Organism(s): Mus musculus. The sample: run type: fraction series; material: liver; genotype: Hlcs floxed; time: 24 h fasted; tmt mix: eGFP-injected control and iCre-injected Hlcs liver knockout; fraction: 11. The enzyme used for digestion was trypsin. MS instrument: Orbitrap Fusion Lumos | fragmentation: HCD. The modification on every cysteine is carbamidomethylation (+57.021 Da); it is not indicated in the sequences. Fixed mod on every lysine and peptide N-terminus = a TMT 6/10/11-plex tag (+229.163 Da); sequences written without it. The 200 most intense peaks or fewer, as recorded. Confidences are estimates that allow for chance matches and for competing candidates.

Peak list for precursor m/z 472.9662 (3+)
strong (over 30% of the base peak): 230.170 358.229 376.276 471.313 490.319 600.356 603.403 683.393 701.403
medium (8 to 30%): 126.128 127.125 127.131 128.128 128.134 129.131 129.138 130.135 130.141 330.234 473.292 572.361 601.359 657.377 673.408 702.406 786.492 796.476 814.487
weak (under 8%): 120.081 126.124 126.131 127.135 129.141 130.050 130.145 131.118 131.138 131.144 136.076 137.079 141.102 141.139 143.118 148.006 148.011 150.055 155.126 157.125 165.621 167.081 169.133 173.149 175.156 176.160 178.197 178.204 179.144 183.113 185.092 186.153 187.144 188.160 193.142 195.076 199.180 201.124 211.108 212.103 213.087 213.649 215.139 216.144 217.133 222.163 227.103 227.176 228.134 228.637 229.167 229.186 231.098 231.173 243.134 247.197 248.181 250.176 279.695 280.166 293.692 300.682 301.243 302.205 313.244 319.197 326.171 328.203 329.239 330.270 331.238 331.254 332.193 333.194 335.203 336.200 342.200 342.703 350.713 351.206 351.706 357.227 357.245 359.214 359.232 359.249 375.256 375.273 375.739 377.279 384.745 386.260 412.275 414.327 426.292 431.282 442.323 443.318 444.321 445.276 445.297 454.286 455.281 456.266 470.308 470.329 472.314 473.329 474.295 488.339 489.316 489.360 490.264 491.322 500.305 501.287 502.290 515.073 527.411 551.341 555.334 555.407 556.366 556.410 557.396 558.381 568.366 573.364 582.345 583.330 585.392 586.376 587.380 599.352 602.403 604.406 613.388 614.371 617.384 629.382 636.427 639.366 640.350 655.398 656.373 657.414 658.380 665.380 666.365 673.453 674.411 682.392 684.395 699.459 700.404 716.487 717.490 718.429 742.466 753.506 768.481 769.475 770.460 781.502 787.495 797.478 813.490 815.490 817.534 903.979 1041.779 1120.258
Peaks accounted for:
126.124  reporter
126.128  reporter
126.131  reporter
127.125  reporter
127.131  reporter
127.135  reporter
128.128  reporter
128.134  reporter
129.131  reporter
129.138  reporter
129.141  reporter
130.135  reporter
130.141  reporter
130.145  reporter
131.138  reporter
131.144  reporter
187.144  internal-TI-CO
199.180  internal-IL-CO
213.087  internal-ET-H2O
215.139  internal-TI
227.176  internal-IL
228.134  internal-LN
230.170  whole tag
231.098  internal-ET
231.173  whole tag iso1
243.134  internal-LE
293.692  y3-NH3++
302.205  y3++
330.234  a1
331.238  a1 iso1
358.229  b1
359.232  b1 iso1
359.249  y1-NH3
376.276  y1
377.279  y1 iso1
443.318  a2
444.321  a2 iso1
454.286  b2-NH3
471.313  b2
472.314  b2 iso1
490.319  y2
491.322  y2 iso1
572.361  a3
573.364  a3 iso1
582.345  b3-H2O
583.330  b3-NH3
585.392  y3-H2O
586.376  y3-NH3
587.380  y3-NH3 iso1
600.356  b3
601.359  b3 iso1
603.403  y3
604.406  y3 iso1
673.408  a4
674.411  a4 iso1
683.393  b4-H2O
684.395  b4-H2O iso1
699.459  y4-NH3
701.403  b4
702.406  b4 iso1
716.487  y4
717.490  y4 iso1
786.492  a5
787.495  a5 iso1
796.476  b5-H2O
797.478  b5-H2O iso1
814.487  b5
815.490  b5 iso1
817.534  y5
Possible sequences:
1. QLETILNK (0.99)
Elemental formula: C58[13C]8H115N13[15N]2O18
Monoisotopic mass: 1415.8754 Da
Mass error: +1.0 ppm
Cleavages seen: 7 of 7
Organism: Mus musculus
Order not shown by the fragments: none